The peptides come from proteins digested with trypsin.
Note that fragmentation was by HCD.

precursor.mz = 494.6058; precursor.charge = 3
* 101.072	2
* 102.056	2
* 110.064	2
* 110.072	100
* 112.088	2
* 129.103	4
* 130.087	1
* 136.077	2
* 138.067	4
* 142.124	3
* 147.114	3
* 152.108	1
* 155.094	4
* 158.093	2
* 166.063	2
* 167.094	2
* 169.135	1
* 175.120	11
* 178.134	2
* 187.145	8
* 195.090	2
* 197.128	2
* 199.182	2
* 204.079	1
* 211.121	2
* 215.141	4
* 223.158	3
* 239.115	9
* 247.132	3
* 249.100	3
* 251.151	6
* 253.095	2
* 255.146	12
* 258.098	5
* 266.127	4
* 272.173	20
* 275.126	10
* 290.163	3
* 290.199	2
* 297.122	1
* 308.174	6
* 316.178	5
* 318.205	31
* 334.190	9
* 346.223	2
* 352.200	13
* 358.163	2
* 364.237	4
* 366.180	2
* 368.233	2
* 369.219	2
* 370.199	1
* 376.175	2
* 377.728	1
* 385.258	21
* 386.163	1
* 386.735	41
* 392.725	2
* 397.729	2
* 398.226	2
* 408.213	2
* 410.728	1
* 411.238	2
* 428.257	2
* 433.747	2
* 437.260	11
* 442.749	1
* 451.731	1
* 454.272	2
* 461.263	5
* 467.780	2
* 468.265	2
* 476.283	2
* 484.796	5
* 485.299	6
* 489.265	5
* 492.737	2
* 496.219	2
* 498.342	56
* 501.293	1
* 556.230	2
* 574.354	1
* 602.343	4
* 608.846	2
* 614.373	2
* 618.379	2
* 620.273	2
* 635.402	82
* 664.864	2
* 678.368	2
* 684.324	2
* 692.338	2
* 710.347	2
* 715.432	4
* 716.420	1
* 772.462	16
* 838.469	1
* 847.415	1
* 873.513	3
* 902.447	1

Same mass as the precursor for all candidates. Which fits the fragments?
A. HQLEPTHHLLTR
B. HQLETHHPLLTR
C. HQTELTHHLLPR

(C)
Number of matched b and y ions: 3 for A, 5 for B and 16 for C.

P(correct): 0.99
Peak annotations:
- y1, 175.120
- y2, 272.173
- y3, 385.258
- y4, 498.342
- y5, 635.402
- y5(2+), 318.205
- y6, 772.462
- y6(2+), 386.735
- y7, 873.513
- y7(2+), 437.260
- y10(2+), 608.846
- b2, 266.127
- b4, 496.219
- b6, 710.347
- b7, 847.415
- b8(2+), 492.737
- y1-17, 158.093
- y2-17, 255.146
- y3-17, 368.233
- y5-17, 618.379
- y7-18(2+), 428.257
- y8-18(2+), 484.796
- b2-17, 249.100
- b6-18, 692.338
- int(LT-28), 187.145
- int(LT-18), 197.128
- int(TH-28), 211.121
- int(LT), 215.141
- int(HL-28), 223.158
- int(TH), 239.115
- int(HH-28), 247.132
- int(HL), 251.151
- int(HH), 275.126
- int(LTH-18), 334.190
- int(LTH), 352.200
- int(THH-18), 358.163
- int(HLL), 364.237
- int(THH), 376.175
- int(HHLL), 501.293
- Q immonium, 101.072
- E immonium, 102.056
- H immonium, 110.072
- R-17 immonium, 112.088
- y8-18(2+) M+1, 485.299